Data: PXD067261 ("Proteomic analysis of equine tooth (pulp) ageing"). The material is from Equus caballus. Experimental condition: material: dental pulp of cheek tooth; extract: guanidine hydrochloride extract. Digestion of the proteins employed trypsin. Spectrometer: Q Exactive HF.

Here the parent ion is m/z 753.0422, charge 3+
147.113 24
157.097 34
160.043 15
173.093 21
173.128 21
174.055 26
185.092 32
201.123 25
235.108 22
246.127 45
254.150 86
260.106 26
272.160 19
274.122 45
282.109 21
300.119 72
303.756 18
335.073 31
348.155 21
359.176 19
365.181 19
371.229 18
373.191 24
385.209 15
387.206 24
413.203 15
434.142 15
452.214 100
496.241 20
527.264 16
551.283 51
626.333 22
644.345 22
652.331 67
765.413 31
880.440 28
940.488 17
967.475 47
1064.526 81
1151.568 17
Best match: ATVVC[Carbamidomethyl]LISDFSPSDLTVSW[Dioxidation]K
Certainty: 0.90
Elemental formula: C100H157N23O34S | Calculated mass: 2256.0984 Da | Order taken from the database: A1-T2, C5-L6, I7-F10
Annotation:
m/z 147.113: y1
m/z 365.181: y2
m/z 452.214: y3
m/z 551.283: y4
m/z 652.331: y5
m/z 765.413: y6
m/z 880.440: y7
m/z 967.475: y8
m/z 1064.526: y9
m/z 1151.568: y10
m/z 173.093: b2
m/z 272.160: b3
m/z 371.229: b4
m/z 644.345: b6
m/z 348.155: y2-NH3
m/z 254.150: b3-H2O
m/z 626.333: b6-H2O
m/z 157.097: internal SP-CO
m/z 173.128: internal TV-CO
m/z 185.092: internal SP
m/z 201.123: internal TV
m/z 235.108: internal FS
m/z 246.127: internal C[Carbamidomethyl]L-CO
m/z 260.106: internal VC[Carbamidomethyl]
m/z 274.122: internal C[Carbamidomethyl]L
m/z 282.109: internal PSD-H2O
m/z 300.119: internal PSD
m/z 359.176: internal VVC[Carbamidomethyl]
m/z 373.191: internal VC[Carbamidomethyl]L
m/z 387.206: internal C[Carbamidomethyl]LI
m/z 413.203: internal PSDL